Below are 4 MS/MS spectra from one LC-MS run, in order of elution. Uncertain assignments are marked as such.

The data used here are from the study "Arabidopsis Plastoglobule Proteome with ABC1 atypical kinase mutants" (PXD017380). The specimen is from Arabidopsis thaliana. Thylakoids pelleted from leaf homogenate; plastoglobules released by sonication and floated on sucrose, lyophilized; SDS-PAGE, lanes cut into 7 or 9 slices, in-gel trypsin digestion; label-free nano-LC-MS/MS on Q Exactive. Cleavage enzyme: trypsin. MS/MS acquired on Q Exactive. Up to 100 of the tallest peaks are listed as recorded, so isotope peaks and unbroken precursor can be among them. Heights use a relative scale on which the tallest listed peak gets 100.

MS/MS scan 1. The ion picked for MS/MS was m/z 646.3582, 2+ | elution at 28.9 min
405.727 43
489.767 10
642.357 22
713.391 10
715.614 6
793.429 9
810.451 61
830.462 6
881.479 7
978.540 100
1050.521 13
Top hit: EAIPAPAPIEQR, high
Calculated monoisotopic mass: 1290.6932 Da; Observed mass: 1290.702 Da; Order taken from the database: E1-I3, P8-R12
Fragment matches: y9+ = 978.540, y7+ = 810.451, y7++ = 405.727, y5+ = 642.357, y9++ = 489.767, y6+ = 713.391, y7-NH3+ = 793.429, y8+ = 881.479

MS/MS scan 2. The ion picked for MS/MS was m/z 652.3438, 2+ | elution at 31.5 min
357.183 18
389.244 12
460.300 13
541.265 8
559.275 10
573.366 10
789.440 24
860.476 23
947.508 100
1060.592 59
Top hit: NEISASELALEK, very high
Calculated monoisotopic mass: 1302.6667 Da; Observed mass: 1302.673 Da; Order taken from the database: N1-E2, S6-E7, L8-A9, L10-K12
Fragment matches: y9+ = 947.508, y10+ = 1060.592, y7+ = 789.440, y8+ = 860.476, b3+ = 357.183, y3+ = 389.244, y5+ = 573.366

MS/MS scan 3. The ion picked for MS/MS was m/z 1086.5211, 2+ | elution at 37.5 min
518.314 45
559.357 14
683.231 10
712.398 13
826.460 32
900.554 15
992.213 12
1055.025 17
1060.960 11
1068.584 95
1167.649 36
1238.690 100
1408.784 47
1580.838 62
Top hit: AGSM[Oxidation]DNGDGIAVGWLGHPVFR, high
Calculated monoisotopic mass: 2171.0218 Da; Observed mass: 2171.028 Da; Order taken from the database: A1-N6, G7-D8, G9-I10, G13-L15, G16-H17, P18-R21
Fragment matches: y11+ = 1238.690, y9+ = 1068.584, y15+ = 1580.838, y13+ = 1408.784, y4+ = 518.314, y10+ = 1167.649, y6+ = 712.398

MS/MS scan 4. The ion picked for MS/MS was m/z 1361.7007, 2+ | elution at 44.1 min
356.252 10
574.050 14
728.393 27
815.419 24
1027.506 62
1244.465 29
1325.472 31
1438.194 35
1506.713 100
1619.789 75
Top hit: VVDLLYDTAIISSGFTPDSPAELGNK, low
Observed mass: 2721.387 Da
Fragment matches: y15+ = 1506.713, y16+ = 1619.789, y10+ = 1027.506, y7+ = 728.393, y8+ = 815.419